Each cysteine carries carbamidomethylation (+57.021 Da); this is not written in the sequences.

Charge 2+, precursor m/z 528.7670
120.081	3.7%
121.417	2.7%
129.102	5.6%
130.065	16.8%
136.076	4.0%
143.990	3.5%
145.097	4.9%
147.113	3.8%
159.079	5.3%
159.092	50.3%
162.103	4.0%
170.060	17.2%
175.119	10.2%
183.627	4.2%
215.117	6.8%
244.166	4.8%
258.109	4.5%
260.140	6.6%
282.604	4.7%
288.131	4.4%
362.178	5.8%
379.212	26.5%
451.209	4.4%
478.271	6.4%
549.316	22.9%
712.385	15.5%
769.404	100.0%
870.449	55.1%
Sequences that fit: {"WTGYAVGFR": "99%"}
Modifications: none | Elemental formula: C51H69N13O12 | Theoretical neutral mass: 1055.5189 Da | Error: +0.6 ppm | Protein match: Uncharacterized protein LOC113505498 (LOC113505498, A0A7E5WU17) | Location: 174-182 | Protein's organism: Trichoplusia ni | Residues the ladder does not order: G7-F8
Assignments: 120.08 [Imm-F] | 136.08 [Imm-Y] | 159.09 [Imm-W] | 175.12 [y1] | 260.14 [a2] | 288.13 [b2] | 362.18 [y3-NH3] | 379.21 [y3] | 478.27 [y4] | 549.32 [y5] | 712.39 [y6] | 769.40 [y7] | 870.45 [y8]

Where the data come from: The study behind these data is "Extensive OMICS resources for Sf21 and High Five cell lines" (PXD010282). The study covers Spodoptera frugiperda and Trichoplusia ni. Experimental condition: strain: High Five; material: cells; extract: tryptic peptides, high pH reversed-phase prefractionated; method: MaxQuant Andromeda peak list, HCD FTMS. The proteins had been digested by trypsin. Peaks come from MaxQuant's processed lists, in which most multiply charged fragments are given as 1+.